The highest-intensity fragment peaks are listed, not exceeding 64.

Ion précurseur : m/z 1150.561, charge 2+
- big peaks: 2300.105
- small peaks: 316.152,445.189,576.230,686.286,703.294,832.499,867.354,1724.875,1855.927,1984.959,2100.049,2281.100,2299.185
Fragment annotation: [(832.499, "y7"), (1724.875, "y14"), (1855.927, "y15 +M"), (1984.959, "y16 +E"), (316.152, "b3 +SDL"), (445.189, "b4 +E"), (576.230, "b5 +M"), (867.354, "b7 +QY"), (686.286, "b6-H2O"), (2300.105, "prec")]
Shortlist:
- SDLEMQYETLQ(+0.98)EELMALKK | 80%

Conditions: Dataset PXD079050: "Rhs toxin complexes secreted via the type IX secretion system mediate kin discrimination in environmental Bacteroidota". Derived from Chryseobacterium nematophagum. The study asks how Rhs toxin complexes (RtnA, RtnB, RtnC) of Chryseobacterium nematophagum are secreted and whether secretion depends on the type IX secretion system. Culture supernatant proteins (secretomes) from wild type and a T9SS mutant were compared by label-free proteomics, three replicates each. Experimental condition: material: culture supernatant (secreted proteins); genotype: wild type; time: overnight culture; extract: TCA precipitation. Peptides were produced with trypsin as the protease. These spectra were measured on timsTOF HT.